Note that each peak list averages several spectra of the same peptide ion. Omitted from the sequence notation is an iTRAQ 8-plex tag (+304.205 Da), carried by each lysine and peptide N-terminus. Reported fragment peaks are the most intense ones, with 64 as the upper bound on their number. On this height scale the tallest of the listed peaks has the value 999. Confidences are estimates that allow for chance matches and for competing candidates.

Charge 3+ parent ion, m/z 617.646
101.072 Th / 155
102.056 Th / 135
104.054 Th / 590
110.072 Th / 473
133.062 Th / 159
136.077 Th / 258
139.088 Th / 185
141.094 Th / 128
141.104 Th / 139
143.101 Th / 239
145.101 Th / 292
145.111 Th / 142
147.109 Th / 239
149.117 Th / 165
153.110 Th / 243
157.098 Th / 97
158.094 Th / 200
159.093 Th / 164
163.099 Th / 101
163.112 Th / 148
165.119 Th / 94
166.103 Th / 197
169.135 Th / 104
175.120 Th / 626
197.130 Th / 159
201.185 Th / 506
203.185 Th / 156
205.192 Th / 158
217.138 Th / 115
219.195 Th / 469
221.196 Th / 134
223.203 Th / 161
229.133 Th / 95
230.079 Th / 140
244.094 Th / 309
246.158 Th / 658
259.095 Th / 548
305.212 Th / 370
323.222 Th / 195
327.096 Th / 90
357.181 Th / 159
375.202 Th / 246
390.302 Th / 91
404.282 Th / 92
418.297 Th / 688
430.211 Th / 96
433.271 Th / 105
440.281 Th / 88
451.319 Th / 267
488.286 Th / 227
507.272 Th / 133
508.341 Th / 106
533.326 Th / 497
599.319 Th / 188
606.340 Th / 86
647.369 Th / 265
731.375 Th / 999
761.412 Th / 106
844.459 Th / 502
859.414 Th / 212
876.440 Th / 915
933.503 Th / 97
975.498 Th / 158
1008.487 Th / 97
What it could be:
#1 LDNNDMIDQLEAR (99%)
Modified residues: only the fixed ones
Molecular formula: C69[13C]7H127N22[15N]O28S
Explained intensity: 53%
Residues whose order the peaks leave open: D8-Q9
Annotated peaks: y1 = 175.120, y2 = 246.158, y3 = 375.202, y4 = 488.286, y6 = 731.375, y7 = 844.459, y8 = 975.498, b1 = 418.297, b2 = 533.326, b3 = 647.369, b4 = 761.412, b5 = 876.440, y1-NH3 = 158.094, y2-NH3 = 229.133, y5-NH3 = 599.319, b5-NH3 = 859.414, a1 = 390.302, internal-DN = 230.079, internal-DQ = 244.094, internal-IDQ = 357.181, imm(Q) = 101.072, imm(E) = 102.056, imm(M) = 104.054, intact tag = 305.212

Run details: The sample derives from Escherichia coli. Note that fragmentation was by HCD.